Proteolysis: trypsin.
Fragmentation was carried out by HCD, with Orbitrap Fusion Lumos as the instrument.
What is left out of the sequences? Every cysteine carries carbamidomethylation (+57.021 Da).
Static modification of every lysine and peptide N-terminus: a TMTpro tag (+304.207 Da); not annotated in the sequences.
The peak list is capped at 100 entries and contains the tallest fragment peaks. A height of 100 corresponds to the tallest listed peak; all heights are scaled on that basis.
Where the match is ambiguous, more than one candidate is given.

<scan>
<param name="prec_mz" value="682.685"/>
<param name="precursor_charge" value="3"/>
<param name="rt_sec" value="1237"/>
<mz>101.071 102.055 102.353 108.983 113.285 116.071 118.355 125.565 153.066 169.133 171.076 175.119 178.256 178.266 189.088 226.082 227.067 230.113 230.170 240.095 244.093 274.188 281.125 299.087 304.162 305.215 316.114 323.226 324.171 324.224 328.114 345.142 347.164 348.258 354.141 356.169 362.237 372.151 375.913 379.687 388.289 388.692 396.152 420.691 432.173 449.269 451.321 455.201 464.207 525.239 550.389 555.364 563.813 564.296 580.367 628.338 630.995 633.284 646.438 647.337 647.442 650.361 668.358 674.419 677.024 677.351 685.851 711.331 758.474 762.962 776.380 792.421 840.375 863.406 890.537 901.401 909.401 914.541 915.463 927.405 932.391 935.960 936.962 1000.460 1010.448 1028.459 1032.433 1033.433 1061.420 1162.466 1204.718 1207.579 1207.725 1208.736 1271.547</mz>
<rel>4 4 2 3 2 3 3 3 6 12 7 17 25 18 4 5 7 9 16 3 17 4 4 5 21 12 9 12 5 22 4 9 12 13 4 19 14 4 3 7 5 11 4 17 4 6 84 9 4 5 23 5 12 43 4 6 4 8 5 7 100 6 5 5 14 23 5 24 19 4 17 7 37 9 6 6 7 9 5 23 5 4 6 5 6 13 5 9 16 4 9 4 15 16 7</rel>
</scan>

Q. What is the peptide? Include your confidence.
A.
1) GSDM(+15.99)ESTQDQPVK: confident

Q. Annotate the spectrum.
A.
101.071,immonium Q
102.055,immonium E
171.076,ST-H2O internal
189.088,ST internal
230.113,TQ internal
244.093,QD internal
305.215,tag ion
324.224,y3++
345.142,TQD internal
362.237,b1
372.151,QDQ internal
432.173,STQD internal
449.269,b2
451.321,y1
550.389,y2
564.296,b3
647.337,b4-CH4SO
647.442,y3
668.358,y9++
711.331,b4
758.474,y4-NH3
776.380,b5-CH4SO
840.375,b5
863.406,b6-CH4SO
909.401,b6-H2O
927.405,b6
1000.460,a7
1010.448,b7-H2O
1028.459,b7
1271.547,b9

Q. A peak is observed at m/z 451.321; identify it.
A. Ion y1 is the peak at m/z 451.321: the last residue (K), charge 1+.